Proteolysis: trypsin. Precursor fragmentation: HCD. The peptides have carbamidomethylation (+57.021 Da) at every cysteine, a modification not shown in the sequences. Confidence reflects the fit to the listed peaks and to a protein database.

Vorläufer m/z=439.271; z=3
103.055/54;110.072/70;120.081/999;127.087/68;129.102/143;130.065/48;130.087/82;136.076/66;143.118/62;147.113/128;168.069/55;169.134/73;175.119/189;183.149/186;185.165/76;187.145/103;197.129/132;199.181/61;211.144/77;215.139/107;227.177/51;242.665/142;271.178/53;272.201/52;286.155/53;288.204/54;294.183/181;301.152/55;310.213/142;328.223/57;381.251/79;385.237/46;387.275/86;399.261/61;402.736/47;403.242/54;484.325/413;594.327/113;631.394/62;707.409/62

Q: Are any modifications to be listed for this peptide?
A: None.

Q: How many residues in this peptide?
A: The peptide has 12 residues.

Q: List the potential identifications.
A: LTLLAPLNSVFK (99%)

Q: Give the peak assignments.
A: [(120.081, "Imm-F"), (129.102, "y1-H2O"), (130.087, "y1-NH3"), (147.113, "y1"), (183.149, "int. PL-CO"), (187.145, "a2"), (197.129, "y3++"), (199.181, "int. LL-CO"), (211.144, "int. PL"), (215.139, "b2"), (227.177, "int. LL"), (294.183, "y2"), (301.152, "int. NSV"), (310.213, "b3-H2O"), (328.223, "b3"), (399.261, "int. TLLA"), (402.736, "y7++"), (594.327, "y5"), (707.409, "y6")]

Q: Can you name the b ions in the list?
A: b2 and b3.

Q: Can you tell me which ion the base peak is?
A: The annotation at m/z 120.081 is Imm-F, which stands for the immonium ion of phenylalanine.

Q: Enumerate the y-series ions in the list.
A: y1, y2, y3, y5, y6 and y7.

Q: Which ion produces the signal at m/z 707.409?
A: The peak at m/z 707.409 comes from y6, that is, the last 6 residues (LNSVFK), charge 1+.